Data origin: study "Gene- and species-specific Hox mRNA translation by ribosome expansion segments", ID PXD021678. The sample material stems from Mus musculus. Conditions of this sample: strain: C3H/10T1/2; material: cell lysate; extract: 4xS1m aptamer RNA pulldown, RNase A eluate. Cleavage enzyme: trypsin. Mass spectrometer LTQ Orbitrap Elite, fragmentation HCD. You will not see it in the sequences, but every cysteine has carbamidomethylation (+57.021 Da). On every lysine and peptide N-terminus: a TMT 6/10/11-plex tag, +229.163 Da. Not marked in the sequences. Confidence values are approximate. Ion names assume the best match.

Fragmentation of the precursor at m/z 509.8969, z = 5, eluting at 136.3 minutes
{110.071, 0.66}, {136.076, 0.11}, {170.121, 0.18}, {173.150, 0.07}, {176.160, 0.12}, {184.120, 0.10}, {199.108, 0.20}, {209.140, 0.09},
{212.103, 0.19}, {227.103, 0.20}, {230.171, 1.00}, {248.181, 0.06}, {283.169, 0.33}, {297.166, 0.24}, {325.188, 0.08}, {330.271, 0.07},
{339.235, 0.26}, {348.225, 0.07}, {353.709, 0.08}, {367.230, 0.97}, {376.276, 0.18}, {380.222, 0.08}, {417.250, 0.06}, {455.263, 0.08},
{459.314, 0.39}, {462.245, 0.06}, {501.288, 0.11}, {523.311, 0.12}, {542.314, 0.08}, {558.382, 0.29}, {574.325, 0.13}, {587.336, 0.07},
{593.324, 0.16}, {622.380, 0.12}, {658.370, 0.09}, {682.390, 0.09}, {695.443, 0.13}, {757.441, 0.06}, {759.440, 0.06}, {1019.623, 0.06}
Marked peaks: 110.071 = Imm-H; 184.120 = b1^2+; 199.108 = internal PE-28; 212.103 = internal PN; 227.103 = internal PE; 230.171 = whole tag; 297.166 = b3^2+; 325.188 = internal PNL; 339.235 = a1; 348.225 = y4-64^2+; 353.709 = b4^2+; 367.230 = b1; 376.276 = y1; 380.222 = y4^2+; 417.250 = b7^3+; 455.263 = b8^3+; 459.314 = y2-64; 462.245 = internal PNLH; 523.311 = y2; 542.314 = y7^2+; 558.382 = y3-64; 587.336 = internal DKN; 593.324 = b3; 622.380 = y3; 658.370 = internal ADKN; 682.390 = b8^2+; 695.443 = y4-64; 759.440 = y4; 1019.623 = y7-64
Best match: HPELADKNVPNLHVM(ox)K (very strong, 99%)
Formula: C105[13C]12H192N27[15N]3O30S
Bonds covered: 10 of 15
Observed mass: 2544.448 Da
Order taken from the database: P2-E3, A5-K7, P10-L12